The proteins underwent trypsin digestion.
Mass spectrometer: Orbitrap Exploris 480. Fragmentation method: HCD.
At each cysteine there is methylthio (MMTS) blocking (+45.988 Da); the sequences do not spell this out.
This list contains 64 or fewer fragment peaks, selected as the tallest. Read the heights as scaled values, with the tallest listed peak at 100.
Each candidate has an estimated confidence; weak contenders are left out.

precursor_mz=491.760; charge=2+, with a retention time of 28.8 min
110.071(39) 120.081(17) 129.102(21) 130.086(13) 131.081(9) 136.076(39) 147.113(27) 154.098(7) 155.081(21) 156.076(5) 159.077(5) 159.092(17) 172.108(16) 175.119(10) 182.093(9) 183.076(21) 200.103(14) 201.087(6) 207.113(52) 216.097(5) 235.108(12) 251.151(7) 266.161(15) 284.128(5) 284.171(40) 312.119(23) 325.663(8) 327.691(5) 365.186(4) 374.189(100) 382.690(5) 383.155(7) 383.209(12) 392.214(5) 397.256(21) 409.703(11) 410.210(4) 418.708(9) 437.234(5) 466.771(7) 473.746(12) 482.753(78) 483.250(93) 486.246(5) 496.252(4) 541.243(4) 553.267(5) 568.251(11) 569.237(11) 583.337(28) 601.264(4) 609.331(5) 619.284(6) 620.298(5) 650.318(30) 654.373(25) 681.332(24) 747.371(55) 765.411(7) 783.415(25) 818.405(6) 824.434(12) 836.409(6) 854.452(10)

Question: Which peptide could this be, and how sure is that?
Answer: QAEAWLHK (confidence 99%)

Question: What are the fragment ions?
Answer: 147.113 [y(1)], 284.171 [y(2)], 397.256 [y(3)], 583.337 [y(4)], 654.373 [y(5)], 327.691 [y(5)²⁺], 783.415 [y(6)], 392.214 [y(6)²⁺], 854.452 [y(7)], 200.103 [b(2)], 836.409 [b(7)], 418.708 [b(7)²⁺], 129.102 [y(1)-H2O], 130.086 [y(1)-NH3], 266.161 [y(2)-H2O], 765.411 [y(6)-H2O], 383.209 [y(6)-H2O²⁺], 182.093 [b(2)-H2O], 183.076 [b(2)-NH3], 312.119 [b(3)-NH3], 383.155 [b(4)-NH3], 568.251 [b(5)-H2O], 569.237 [b(5)-NH3], 681.332 [b(6)-H2O], 818.405 [b(7)-H2O], 409.703 [b(7)-H2O²⁺], 172.108 [a(2)], 482.753 [precursor-H2O²⁺], 483.250 [precursor-NH3²⁺], 201.087 [internal-AE], 251.151 [internal-LH], 437.234 [internal-WLH], 110.071 [imm. H], 159.092 [imm. W]

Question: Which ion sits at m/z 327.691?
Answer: The peak at m/z 327.691 is y(5)²⁺: the last 5 residues (AWLHK), charge 2+.